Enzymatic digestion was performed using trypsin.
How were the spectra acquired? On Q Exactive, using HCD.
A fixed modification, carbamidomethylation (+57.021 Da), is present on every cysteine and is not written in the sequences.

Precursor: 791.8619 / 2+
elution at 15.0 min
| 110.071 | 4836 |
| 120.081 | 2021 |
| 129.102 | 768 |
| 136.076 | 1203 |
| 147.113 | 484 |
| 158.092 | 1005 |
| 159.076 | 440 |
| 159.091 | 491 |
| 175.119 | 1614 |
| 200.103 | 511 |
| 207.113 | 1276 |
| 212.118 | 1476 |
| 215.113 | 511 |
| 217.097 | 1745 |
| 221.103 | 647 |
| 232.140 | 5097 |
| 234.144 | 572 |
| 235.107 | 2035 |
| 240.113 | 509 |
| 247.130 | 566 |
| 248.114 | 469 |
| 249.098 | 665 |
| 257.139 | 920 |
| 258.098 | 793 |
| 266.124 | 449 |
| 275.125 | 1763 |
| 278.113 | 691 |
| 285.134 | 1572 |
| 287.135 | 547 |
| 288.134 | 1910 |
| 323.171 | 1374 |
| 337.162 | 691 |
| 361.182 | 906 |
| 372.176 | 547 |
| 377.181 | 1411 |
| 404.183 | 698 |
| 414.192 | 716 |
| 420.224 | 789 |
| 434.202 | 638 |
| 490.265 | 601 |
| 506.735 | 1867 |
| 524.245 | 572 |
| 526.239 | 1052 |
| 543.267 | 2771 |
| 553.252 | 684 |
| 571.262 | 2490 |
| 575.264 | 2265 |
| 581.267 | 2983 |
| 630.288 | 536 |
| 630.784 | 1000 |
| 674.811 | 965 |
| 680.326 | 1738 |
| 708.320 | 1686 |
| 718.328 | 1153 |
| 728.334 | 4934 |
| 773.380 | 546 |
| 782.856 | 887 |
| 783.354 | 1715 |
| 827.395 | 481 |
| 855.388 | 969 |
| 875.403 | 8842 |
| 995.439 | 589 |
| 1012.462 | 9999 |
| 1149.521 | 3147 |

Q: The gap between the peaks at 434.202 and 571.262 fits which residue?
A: Observed difference: 137.060. Matching residue: histidine (H). Residue mass: 137.059.

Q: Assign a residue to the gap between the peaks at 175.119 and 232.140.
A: It works out to 57.021, which fits glycine (G) (residue mass 57.021).

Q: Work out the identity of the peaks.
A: {"175.119": "y1 +R", "232.140": "y2 +G", "361.182": "y3 +E", "524.245": "y4 +Y", "581.267": "y5 +G", "728.334": "y6 +F", "875.403": "y7 +F", "1012.462": "y8 +H", "506.735": "y8++", "1149.521": "y9 +H", "575.264": "y9++", "674.811": "y11++ +AQ", "718.328": "y12++ +S", "235.107": "b2 +FS", "434.202": "b4 +AQ", "571.262": "b5 +H", "708.320": "b6 +H", "855.388": "b7 +F", "158.092": "y1-NH3", "215.113": "y2-NH3", "995.439": "y8-NH3", "630.288": "y10-H2O++", "630.784": "y10-NH3++", "217.097": "b2-H2O", "288.134": "b3-H2O", "553.252": "b5-H2O", "207.113": "a2", "543.267": "a5", "680.326": "a6", "827.395": "a7", "782.856": "prec-H2O++", "783.354": "prec-NH3++", "159.076": "internal SA", "200.103": "internal AQ", "247.130": "internal HH-CO", "257.139": "internal HF-CO", "266.124": "internal QH", "275.125": "internal HH", "285.134": "internal HF", "287.135": "internal SAQ", "337.162": "internal AQH", "110.071": "imm H", "120.081": "imm F", "136.076": "imm Y"}

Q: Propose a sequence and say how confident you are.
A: FSAQHHFFGYEGR
P(correct): 99%